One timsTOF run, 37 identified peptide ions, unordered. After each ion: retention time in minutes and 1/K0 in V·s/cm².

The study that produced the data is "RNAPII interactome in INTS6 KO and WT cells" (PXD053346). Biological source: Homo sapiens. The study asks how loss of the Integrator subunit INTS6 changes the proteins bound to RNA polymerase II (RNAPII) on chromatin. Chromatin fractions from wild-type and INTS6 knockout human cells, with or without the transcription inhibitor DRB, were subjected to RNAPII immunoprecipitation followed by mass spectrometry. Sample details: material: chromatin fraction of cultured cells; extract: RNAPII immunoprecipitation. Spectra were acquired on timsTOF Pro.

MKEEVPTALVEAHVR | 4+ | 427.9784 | 20.8 min | 0.768
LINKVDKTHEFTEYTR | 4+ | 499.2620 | 14.2 min | 0.804
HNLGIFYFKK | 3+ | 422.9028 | 22.3 min | 0.736
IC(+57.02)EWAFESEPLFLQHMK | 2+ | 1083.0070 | 37.5 min | 1.230
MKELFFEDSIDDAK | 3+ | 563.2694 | 28.2 min | 0.822
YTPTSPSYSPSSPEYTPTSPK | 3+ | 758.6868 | 19.4 min | 0.954
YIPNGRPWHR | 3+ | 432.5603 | 12.1 min | 0.710
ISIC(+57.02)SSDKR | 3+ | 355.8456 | 8.7 min | 0.672
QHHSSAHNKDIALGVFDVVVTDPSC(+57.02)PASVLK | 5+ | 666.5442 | 31.3 min | 0.925
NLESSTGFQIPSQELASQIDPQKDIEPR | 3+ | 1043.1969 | 33.3 min | 1.043
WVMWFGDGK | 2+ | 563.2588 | 36.1 min | 0.838
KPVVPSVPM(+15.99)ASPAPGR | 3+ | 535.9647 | 16.8 min | 0.861
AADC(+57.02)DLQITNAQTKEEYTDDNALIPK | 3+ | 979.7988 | 25.7 min | 1.188
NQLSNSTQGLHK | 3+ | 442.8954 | 9.2 min | 0.731
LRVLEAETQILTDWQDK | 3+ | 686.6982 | 35.0 min | 0.848
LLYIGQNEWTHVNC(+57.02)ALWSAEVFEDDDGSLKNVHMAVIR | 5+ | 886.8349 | 41.2 min | 1.024
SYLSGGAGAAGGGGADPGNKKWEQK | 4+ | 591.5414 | 13.8 min | 0.866
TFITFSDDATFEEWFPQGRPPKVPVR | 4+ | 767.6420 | 38.4 min | 0.980
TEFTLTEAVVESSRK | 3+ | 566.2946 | 26.0 min | 0.856
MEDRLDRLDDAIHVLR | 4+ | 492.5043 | 26.4 min | 0.788
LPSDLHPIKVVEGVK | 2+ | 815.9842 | 21.9 min | 1.064
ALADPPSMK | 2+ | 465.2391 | 14.6 min | 0.774
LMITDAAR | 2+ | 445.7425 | 17.4 min | 0.795
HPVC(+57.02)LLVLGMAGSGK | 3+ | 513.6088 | 30.1 min | 0.816
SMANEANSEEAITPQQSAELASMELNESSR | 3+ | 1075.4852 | 31.1 min | 1.077
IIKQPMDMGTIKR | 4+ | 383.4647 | 15.3 min | 0.740
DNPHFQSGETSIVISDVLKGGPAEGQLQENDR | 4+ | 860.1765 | 33.4 min | 1.064
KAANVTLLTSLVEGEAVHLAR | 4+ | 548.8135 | 37.3 min | 0.856
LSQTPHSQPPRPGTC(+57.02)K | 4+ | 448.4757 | 7.1 min | 0.796
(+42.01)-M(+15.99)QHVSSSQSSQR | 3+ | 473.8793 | 5.5 min | 0.753
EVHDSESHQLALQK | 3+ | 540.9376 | 9.9 min | 0.810
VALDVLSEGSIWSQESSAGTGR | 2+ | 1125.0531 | 35.5 min | 1.214
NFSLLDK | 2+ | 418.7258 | 23.8 min | 0.743
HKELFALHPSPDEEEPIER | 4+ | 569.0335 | 19.5 min | 0.824
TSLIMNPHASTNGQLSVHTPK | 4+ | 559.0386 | 18.7 min | 0.873
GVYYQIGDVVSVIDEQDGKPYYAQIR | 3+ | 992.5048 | 38.1 min | 1.037
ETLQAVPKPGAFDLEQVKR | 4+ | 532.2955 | 24.2 min | 0.857